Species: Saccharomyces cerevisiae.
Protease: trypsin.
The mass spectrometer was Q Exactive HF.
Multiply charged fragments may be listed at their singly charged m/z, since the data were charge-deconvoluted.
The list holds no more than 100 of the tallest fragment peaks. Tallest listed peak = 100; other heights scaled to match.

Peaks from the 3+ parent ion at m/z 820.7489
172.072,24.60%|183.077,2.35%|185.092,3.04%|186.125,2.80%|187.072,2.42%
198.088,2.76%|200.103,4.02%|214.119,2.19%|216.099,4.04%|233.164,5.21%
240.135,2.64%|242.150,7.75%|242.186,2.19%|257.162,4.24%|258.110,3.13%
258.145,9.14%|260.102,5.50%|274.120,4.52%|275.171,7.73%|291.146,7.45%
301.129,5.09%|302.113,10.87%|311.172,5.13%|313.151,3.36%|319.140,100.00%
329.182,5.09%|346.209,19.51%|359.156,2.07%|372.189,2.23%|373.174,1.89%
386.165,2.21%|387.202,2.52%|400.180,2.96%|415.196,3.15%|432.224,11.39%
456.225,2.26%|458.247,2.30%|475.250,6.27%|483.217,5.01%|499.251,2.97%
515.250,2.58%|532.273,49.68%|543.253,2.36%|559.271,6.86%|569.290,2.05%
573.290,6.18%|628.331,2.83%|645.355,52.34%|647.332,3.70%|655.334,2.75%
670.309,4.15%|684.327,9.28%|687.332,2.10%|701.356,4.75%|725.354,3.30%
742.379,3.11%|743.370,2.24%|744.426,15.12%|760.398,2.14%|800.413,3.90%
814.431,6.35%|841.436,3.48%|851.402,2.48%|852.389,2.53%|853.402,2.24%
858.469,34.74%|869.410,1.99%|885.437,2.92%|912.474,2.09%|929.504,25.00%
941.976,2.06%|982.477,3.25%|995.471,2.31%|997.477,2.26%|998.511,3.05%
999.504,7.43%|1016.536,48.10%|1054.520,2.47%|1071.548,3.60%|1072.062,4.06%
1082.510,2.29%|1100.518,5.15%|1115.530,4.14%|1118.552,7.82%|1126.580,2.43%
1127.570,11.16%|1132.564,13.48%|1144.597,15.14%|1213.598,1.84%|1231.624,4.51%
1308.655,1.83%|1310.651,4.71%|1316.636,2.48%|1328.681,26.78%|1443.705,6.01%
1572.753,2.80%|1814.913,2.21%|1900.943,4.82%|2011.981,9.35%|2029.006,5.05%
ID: none found